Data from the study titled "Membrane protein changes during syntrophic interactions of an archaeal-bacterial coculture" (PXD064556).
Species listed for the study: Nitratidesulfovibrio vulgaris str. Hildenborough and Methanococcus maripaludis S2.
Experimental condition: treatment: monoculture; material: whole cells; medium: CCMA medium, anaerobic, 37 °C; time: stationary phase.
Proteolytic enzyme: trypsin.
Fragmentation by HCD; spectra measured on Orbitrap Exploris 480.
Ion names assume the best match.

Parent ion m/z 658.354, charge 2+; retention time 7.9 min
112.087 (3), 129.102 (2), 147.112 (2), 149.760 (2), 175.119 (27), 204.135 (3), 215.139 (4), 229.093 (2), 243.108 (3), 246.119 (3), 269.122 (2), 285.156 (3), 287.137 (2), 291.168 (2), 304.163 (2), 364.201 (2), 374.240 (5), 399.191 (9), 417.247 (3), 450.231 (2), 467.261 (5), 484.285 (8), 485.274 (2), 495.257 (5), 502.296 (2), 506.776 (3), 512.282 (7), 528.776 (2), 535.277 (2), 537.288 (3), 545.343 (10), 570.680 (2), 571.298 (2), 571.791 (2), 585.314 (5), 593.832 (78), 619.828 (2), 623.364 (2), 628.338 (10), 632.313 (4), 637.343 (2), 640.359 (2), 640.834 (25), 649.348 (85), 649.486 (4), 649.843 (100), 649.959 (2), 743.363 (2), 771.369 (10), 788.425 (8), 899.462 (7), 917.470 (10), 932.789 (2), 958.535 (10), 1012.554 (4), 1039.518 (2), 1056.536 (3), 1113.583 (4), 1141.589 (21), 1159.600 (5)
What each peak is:
| m/z | ion |
|---|---|
| 112.087 | R-NH3 immonium |
| 175.119 | y_1 |
| 215.139 | a_2 |
| 287.137 | y_2-NH3 |
| 304.163 | y_2 |
| 417.247 | y_3 |
| 450.231 | b_7²⁺ |
| 485.274 | int NEKI |
| 506.776 | b_8²⁺ |
| 528.776 | y_8-NH3²⁺ |
| 537.288 | y_8²⁺ |
| 545.343 | y_4 |
| 571.298 | b_9²⁺ |
| 585.314 | y_9-NH3²⁺ |
| 593.832 | y_9²⁺ |
| 649.348 | precursor-H2O²⁺ |
| 649.843 | precursor-NH3²⁺ |
| 771.369 | b_6 |
| 788.425 | y_6 |
| 899.462 | b_7 |
| 917.470 | y_7 |
| 1012.554 | b_8 |
| 1056.536 | y_8-NH3 |
| 1141.589 | b_9 |
Possible identities:
1. ELRENEKIER	very high, 99%
Modified residues: none; Formula: C54H94N18O20; Matched intensity: 73%; Bond coverage: 8 of 9; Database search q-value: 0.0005; Protein match: Large ribosomal subunit protein eL19 (rpl19e, Q6LXD5); Position in protein: 107-116; Taxon: Methanococcus maripaludis; Precursor neutral mass: 1314.693 Da; Residues the ladder does not order: N5-E6